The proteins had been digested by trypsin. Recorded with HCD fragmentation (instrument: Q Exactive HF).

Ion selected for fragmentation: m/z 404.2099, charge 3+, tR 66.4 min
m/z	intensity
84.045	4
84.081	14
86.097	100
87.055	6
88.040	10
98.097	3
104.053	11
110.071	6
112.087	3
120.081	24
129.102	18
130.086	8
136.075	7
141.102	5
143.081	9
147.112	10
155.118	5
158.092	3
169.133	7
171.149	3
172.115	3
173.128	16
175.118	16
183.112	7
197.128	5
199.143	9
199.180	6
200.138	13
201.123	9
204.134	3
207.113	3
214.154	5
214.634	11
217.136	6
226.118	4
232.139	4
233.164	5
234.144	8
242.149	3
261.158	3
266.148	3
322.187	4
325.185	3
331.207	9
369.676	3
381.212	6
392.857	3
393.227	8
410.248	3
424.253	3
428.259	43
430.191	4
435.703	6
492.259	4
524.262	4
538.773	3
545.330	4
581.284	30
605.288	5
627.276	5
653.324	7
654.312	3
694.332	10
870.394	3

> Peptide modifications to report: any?
No modifications to list.

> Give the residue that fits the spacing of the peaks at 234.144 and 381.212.
A gap of 147.068 fits phenylalanine (F), residue mass 147.068.

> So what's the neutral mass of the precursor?
With 1.00728 as the proton mass, (m/z − 1.00728) × 3 = 1209.608 Da.

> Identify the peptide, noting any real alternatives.
NLLDKDMFSK
ID confidence: 0.99

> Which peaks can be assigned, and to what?
147.112 (y1), 234.144 (y2), 381.212 (y3), 627.276 (y5), 870.394 (y7), 435.703 (y7²⁺), 129.102 (y1-H2O), 130.086 (y1-NH3), 369.676 (y6-NH3²⁺), 87.055 (a1), 200.138 (a2), 84.081 (imm(K-NH3)), 86.097 (imm(L/I)), 88.040 (imm(D)), 104.053 (imm(M)), 120.081 (imm(F))